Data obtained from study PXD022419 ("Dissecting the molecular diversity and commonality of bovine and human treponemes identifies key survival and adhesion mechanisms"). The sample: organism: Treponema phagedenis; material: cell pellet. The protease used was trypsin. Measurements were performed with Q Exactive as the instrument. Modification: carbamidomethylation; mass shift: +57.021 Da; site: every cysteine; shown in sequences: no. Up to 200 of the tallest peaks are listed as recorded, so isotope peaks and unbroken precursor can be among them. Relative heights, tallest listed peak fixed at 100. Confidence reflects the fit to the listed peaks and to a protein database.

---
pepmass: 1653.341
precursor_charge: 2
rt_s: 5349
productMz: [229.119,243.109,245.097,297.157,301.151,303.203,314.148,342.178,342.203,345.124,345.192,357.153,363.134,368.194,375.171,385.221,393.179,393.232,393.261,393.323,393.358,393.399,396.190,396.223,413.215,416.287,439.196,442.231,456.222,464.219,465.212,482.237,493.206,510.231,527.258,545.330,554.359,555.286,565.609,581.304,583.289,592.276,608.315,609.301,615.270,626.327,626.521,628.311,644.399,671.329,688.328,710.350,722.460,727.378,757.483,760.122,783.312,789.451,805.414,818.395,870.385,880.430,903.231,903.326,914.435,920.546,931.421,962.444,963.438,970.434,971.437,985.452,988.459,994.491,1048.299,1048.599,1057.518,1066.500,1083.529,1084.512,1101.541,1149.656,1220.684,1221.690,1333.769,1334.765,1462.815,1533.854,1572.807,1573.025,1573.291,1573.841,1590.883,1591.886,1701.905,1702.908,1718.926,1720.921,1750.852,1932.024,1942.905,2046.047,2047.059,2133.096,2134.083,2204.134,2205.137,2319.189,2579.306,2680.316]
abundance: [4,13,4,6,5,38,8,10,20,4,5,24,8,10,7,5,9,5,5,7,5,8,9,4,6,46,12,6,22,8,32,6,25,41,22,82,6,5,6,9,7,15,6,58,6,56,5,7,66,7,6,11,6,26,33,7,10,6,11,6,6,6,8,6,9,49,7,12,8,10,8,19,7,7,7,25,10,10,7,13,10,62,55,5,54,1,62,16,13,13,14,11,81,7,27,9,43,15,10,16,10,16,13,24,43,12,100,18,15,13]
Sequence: AVNGANVTCTIASDNVQGAELATQYLVELVGK (prob. 0.99)
Bond coverage: 23 of 31
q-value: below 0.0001
Precursor neutral mass: 3304.667 Da
Order not shown by the fragments: A1-G4, C9-T10, S13-D14, N15-V16, V30-K32
Peak identities: 303.203 = y3, 416.287 = y4, 545.330 = y5, 644.399 = y6, 757.483 = y7, 920.546 = y8, 1048.599 = y9, 1149.656 = y10, 1220.684 = y11, 1333.769 = y12, 1462.815 = y13, 1533.854 = y14, 1590.883 = y15, 1718.926 = y16, 1932.024 = y18, 2134.083 = y20, 2205.137 = y21, 2579.306 = y24, 342.178 = b4, 413.215 = b5, 527.258 = b6, 626.327 = b7, 727.378 = b8, 988.459 = b10, 1101.541 = b11, 1573.841 = y15-NH3, 1701.905 = y16-NH3, 396.190 = b5-NH3, 510.231 = b6-NH3, 608.315 = b7-H2O, 609.301 = b7-NH3, 710.350 = b8-NH3, 870.385 = b9-NH3, 970.434 = b10-H2O, 1083.529 = b11-H2O, 1084.512 = b11-NH3, 385.221 = a5, 229.119 = internal-VE, 243.109 = internal-NGA, 301.151 = internal-ATQ, 342.203 = internal-LVE, 345.124 = internal-TCT-H2O, 357.153 = internal-NGAN, 363.134 = internal-TCT, 375.171 = internal-CTI, 393.179 = internal-TQY, 971.437 = b10-H2O M+1, 1221.690 = y11 M+1, 1334.765 = y12 M+1, 1591.886 = y15 M+1, 1702.908 = y16-NH3 M+1